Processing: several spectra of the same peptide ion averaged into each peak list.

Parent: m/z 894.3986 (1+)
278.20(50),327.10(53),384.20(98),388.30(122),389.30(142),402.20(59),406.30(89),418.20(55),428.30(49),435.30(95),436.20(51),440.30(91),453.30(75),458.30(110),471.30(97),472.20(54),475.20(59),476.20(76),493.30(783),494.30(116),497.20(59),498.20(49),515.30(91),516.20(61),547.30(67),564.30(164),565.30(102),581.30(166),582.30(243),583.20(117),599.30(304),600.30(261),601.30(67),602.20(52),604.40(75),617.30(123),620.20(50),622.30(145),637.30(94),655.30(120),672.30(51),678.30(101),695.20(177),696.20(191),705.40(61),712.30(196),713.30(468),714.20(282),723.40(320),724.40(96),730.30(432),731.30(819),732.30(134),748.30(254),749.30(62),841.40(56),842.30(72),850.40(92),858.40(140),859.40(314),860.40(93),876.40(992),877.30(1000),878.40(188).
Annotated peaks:
406.30	y3 +QMK
493.30	y4 +S
622.30	y5 +E
723.40	y6 +T
617.30	b6
748.30	b7 +M
388.30	y3-H2O
384.20	b4-H2O
471.30	b5-H2O
599.30	b6-H2O
730.30	b7-H2O
731.30	b7-NH3
876.40	precursor-H2O
494.30	y4 isotope
724.40	y6 isotope
732.30	b7-NH3 isotope
749.30	b7 isotope
What it could be: {"GNTESQMK": 0.99}
Explained intensity: 44%
Cleavages seen: 6 of 7
Protein match: Ovalbumin-related protein Y (SERPINB14B, P01014)
Stretches of unproven order: G1-N2

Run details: The biological material was derived from Gallus gallus. Method used for fragmentation: CID. The fragment scans are low resolution (about ±0.5 m/z).